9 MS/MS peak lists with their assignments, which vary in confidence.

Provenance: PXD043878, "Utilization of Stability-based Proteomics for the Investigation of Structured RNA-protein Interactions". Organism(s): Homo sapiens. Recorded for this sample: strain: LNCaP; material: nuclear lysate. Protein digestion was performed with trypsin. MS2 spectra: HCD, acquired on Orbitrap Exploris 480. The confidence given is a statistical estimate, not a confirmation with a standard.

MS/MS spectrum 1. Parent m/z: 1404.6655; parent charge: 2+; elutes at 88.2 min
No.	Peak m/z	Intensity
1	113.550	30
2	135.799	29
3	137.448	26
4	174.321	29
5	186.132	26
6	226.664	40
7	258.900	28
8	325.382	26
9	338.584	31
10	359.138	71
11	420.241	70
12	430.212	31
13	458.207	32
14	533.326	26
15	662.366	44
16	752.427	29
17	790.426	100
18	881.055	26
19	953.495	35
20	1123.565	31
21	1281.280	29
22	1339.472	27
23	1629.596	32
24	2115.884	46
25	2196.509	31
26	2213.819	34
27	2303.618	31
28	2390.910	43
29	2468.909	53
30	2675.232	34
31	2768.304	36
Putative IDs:
- (tmtpro)-DIEQYYSTQIDEM(ox)PMNVADLI (prob. 70%)
- (tmtpro)-DIEQYYSTQIDEMPM(ox)NVADLI (prob. 20%)
Interpreted peaks, assuming the first: 790.426: b(4), 420.241: b(1), 662.366: b(3), 953.495: b(5), 533.326: b(2)

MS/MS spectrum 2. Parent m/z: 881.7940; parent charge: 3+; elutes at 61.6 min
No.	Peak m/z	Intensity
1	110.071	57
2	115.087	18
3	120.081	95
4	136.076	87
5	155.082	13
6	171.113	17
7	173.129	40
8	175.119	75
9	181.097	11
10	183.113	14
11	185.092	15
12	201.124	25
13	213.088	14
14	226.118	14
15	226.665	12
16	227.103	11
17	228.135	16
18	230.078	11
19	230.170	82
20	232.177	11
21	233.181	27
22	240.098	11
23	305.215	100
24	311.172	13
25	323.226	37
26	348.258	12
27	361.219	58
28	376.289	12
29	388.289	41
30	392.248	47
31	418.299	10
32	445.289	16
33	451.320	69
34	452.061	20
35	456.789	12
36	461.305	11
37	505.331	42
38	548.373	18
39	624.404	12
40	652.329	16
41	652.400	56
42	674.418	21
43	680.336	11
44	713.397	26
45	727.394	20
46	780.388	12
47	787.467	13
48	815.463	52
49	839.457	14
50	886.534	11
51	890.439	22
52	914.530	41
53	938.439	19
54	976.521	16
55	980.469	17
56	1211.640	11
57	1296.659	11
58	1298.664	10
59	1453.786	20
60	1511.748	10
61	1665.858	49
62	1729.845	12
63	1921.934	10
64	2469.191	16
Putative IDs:
- (tmtpro)-SIFYVPDM(ox)K(tmtpro)PSMFDVSR (prob. 95%)
Share of listed intensity explained: 46%
Interpreted peaks: 305.215: cleaved tag, 120.081: imm F, 136.076: imm Y, 175.119: y(1), 361.219: y(3), 652.400: b(3), 815.463: b(4), 1665.858: y(12)-CH4SO, 392.248: b(1), 505.331: b(2), 914.530: b(5), 1453.786: y(10)-CH4SO, 938.439: y(8), 787.467: a(4), 1729.845: y(12), 624.404: a(3), 886.534: a(5)

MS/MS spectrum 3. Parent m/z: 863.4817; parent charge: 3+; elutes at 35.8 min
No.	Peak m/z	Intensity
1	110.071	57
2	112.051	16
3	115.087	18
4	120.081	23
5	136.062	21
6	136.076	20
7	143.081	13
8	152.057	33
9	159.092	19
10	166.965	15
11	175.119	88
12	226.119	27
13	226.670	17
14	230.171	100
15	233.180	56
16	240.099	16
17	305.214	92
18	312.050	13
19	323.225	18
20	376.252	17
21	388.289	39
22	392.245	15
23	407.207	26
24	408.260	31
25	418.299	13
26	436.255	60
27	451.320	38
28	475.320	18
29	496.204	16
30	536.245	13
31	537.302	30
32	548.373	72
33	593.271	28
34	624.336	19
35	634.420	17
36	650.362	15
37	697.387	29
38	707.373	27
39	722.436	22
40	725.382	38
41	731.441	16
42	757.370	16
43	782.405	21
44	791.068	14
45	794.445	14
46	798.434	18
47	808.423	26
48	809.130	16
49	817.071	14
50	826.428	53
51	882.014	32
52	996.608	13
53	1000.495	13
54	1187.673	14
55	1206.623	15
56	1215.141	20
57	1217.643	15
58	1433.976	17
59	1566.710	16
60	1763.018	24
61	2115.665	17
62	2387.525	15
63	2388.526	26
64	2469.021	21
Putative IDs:
- (tmtpro)-MTSTTPPGEDIK(tmtpro)SSPK(tmtpro) (prob. 99%)
Share of listed intensity explained: 38%
Interpreted peaks: 305.214: cleaved tag, 548.373: y(2), 436.255: b(1), 826.428: b(5), 451.320: y(1), 725.382: b(4), 882.014: y(11)^2+, 408.260: a(1), 537.302: b(2), 697.387: a(4), 707.373: b(4)-H2O, 808.423: b(5)-H2O, 1763.018: y(11), 722.436: y(4), 624.336: b(3), 798.434: a(5), 634.420: y(6)^2+, 496.204: internal PPGED

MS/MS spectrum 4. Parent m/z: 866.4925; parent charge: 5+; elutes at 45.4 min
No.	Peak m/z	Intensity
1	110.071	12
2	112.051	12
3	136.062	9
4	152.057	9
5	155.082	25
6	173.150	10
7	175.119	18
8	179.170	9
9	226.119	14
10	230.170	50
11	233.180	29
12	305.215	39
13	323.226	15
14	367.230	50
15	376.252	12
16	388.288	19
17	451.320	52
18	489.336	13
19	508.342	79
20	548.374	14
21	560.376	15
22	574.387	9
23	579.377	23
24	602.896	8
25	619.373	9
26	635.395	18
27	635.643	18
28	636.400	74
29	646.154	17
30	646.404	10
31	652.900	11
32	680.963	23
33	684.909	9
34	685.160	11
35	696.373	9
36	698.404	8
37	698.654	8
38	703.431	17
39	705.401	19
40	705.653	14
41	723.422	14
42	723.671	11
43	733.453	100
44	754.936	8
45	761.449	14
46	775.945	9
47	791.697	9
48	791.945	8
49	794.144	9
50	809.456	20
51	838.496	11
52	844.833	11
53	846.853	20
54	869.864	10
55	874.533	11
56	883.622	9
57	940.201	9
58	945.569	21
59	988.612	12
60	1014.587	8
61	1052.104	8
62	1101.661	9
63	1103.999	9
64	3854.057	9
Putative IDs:
- (tmtpro)-LVESGIQFM(ox)DEPEM(ox)AVFLQNAK(tmtpro)TLLK(tmtpro)K(tmtpro) (prob. 60%)
Interpreted peaks: 733.453: b(4), 451.320: y(1), 305.215: cleaved tag, 646.404: b(3), 883.622: y(2), 1014.587: b(7)-NH3

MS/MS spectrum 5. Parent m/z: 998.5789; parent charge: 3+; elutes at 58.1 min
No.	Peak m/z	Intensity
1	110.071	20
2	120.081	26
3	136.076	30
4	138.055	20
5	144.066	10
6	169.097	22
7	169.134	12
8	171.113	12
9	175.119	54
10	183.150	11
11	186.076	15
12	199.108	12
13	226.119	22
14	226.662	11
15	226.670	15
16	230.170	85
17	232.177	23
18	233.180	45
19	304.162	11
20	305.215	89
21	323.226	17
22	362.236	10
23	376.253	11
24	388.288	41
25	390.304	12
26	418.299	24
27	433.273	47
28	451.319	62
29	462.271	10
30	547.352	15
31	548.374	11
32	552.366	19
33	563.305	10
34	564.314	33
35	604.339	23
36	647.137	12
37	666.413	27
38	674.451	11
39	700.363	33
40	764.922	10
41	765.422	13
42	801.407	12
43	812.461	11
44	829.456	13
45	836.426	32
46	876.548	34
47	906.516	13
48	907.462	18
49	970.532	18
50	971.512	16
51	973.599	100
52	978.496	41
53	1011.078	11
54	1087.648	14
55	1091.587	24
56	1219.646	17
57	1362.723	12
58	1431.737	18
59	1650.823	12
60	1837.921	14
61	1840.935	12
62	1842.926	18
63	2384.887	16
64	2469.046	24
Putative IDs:
- (tmtpro)-QGNMTAALQAALK(tmtpro)NPPINTK(tmtpro) (prob. 99%)
Share of listed intensity explained: 37%
Interpreted peaks: 973.599: y(6), 305.215: cleaved tag, 451.319: y(1), 433.273: b(1), 978.496: b(7), 876.548: y(5), 836.426: b(5), 666.413: y(3), 1091.587: b(8), 604.339: b(3), 552.366: y(2), 907.462: b(6), 1219.646: b(9), 1087.648: y(7), 1011.078: b(14)^2+

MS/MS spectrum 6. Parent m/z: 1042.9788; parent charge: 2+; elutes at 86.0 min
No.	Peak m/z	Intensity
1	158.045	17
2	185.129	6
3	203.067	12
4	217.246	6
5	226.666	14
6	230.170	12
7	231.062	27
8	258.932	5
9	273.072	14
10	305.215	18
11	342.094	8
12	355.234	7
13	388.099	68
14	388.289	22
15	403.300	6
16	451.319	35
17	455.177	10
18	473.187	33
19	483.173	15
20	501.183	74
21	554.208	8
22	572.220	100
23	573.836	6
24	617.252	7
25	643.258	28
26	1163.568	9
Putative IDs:
- (ac)-DDDIAALVVDNGSGM(ox)CK(tmtpro) (prob. 90%)
Share of listed intensity explained: 82%
Interpreted peaks: 572.220: b(5), 501.183: b(4), 388.099: b(3), 451.319: y(1), 473.187: a(4), 643.258: b(6), 231.062: internal DD, 305.215: cleaved tag, 158.045: b(1), 483.173: b(4)-H2O, 273.072: b(2), 203.067: internal DD-CO, 554.208: b(5)-H2O, 355.234: internal AALV, 185.129: internal IA

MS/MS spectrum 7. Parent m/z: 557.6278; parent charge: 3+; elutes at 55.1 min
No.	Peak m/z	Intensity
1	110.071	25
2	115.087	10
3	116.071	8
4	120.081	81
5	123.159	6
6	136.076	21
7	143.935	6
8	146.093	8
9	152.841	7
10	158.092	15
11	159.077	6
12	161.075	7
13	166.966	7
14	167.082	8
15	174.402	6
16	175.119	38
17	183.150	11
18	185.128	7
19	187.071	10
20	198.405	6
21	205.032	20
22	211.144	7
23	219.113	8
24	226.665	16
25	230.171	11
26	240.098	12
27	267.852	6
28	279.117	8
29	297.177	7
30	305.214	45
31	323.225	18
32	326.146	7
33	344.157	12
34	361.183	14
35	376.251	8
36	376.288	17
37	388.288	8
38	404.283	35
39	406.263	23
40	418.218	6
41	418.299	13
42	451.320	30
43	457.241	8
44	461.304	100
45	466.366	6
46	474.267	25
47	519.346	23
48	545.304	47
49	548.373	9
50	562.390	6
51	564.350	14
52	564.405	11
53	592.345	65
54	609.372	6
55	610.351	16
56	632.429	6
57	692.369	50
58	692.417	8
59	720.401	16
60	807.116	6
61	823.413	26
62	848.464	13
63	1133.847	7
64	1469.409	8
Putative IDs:
- (tmtpro)-VGMQQMFALGER (prob. 99%)
Share of listed intensity explained: 60%
Interpreted peaks: 461.304: b(2), 120.081: imm F, 592.345: b(3), 692.369: y(6), 545.304: y(5), 305.214: cleaved tag, 175.119: y(1), 404.283: b(1), 823.413: y(7), 474.267: y(4), 376.288: a(1), 720.401: b(4), 158.092: y(1)-NH3, 564.350: a(3), 361.183: y(3), 848.464: b(5), 344.157: y(3)-NH3, 187.071: internal GE, 457.241: y(4)-NH3, 279.117: internal MF, 219.113: internal FA, 185.128: internal AL, 159.077: internal GE-CO

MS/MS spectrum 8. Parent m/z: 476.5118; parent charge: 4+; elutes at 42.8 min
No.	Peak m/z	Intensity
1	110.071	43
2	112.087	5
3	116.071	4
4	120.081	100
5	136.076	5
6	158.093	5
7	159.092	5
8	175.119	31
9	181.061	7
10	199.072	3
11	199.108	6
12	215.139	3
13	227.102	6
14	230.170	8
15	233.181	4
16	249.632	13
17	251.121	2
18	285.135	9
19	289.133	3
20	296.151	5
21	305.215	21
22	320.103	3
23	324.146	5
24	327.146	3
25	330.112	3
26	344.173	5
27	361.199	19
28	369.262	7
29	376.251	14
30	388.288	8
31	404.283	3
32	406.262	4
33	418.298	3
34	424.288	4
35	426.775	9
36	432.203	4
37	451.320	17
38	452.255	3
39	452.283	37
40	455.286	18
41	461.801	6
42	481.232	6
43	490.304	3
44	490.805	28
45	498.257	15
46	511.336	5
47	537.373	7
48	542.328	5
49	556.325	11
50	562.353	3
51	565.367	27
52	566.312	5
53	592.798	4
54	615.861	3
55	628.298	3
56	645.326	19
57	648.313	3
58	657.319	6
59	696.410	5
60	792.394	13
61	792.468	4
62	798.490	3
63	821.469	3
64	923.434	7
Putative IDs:
- (tmtpro)-K(tmtpro)DGAMFFHWR (prob. 99%)
Share of listed intensity explained: 63%
Interpreted peaks: 120.081: imm F, 110.071: imm H, 175.119: y(1), 490.805: b(4)^2+, 305.215: cleaved tag, 361.199: y(2), 645.326: y(4), 455.286: b(3)^2+, 498.257: y(3), 249.632: y(3)^2+, 792.394: y(5), 556.325: b(5)^2+, 426.775: b(2)^2+, 285.135: internal FH, 369.262: b(1)^2+, 923.434: y(6), 481.232: y(3)-NH3, 112.087: imm R-NH3, 296.151: internal HW-CO, 159.092: imm W, 344.173: y(2)-NH3, 324.146: internal HW, 158.093: y(1)-NH3, 432.203: internal FFH, 628.298: y(4)-NH3

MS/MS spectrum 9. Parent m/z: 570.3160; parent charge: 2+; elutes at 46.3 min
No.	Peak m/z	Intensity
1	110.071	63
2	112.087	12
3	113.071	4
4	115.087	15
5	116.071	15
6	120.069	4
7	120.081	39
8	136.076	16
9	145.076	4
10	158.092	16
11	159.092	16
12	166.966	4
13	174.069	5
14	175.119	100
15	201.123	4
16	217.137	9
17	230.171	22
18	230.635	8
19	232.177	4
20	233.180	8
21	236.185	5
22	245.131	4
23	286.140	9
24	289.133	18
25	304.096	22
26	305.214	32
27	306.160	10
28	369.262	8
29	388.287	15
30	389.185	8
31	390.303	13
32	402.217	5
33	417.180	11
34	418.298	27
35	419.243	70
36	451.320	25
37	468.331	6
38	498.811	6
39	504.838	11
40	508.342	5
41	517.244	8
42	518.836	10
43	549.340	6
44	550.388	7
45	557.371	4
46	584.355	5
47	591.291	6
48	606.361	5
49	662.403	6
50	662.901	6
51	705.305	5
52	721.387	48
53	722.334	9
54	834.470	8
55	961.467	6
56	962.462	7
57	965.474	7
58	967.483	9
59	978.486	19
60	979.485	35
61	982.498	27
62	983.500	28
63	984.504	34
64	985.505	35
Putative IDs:
- (tmtpro)-IMGDLMR (prob. 99%)
Share of listed intensity explained: 43%
Interpreted peaks: 175.119: y(1), 419.243: y(3), 721.387: b(4), 305.214: cleaved tag, 418.298: b(1), 304.096: internal MGD, 289.133: y(2)-NH3, 158.092: y(1)-NH3, 390.303: a(1), 112.087: imm R-NH3, 417.180: internal MGDL, 306.160: y(2), 286.140: internal GDL, 722.334: y(6), 834.470: b(5), 517.244: y(4)-NH3, 549.340: b(2), 591.291: y(5), 705.305: y(6)-NH3, 402.217: y(3)-NH3, 606.361: b(3)